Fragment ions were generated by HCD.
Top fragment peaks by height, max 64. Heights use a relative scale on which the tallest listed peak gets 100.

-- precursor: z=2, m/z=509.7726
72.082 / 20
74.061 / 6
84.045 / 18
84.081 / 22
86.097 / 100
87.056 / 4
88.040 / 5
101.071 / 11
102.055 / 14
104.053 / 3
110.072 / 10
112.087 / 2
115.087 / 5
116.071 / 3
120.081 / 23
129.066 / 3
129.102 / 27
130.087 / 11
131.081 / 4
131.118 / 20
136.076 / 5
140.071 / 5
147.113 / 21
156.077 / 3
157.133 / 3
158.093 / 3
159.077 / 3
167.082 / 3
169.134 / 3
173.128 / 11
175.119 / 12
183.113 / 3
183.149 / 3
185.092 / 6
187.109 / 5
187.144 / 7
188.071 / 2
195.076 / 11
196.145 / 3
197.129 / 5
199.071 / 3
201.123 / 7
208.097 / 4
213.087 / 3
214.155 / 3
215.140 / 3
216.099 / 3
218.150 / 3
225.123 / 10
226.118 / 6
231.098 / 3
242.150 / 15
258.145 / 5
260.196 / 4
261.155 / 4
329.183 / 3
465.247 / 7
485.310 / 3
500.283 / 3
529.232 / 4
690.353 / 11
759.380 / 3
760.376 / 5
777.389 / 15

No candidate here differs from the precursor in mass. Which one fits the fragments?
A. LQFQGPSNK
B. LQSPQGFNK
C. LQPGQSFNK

Option: B; peptide: LQSPQGFNK. Matched b and y ions by option: 4 for A, 7 for B and 4 for C.

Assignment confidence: 0.98
Fragment annotation: 84.045 (imm. Q-NH3); 84.081 (imm. K-NH3); 86.097 (imm. L/I); 87.056 (imm. N); 101.071 (imm. Q); 120.081 (imm. F); 129.102 (y1-H2O); 130.087 (y1-NH3); 147.113 (y1); 167.082 (internal-SP-H2O); 185.092 (internal-SP); 214.155 (a2); 216.099 (internal-QS); 225.123 (b2-NH3); 226.118 (internal-PQ); 242.150 (b2); 261.155 (y2); 329.183 (b3); 465.247 (y4); 690.353 (y6); 759.380 (y7-H2O); 777.389 (y7)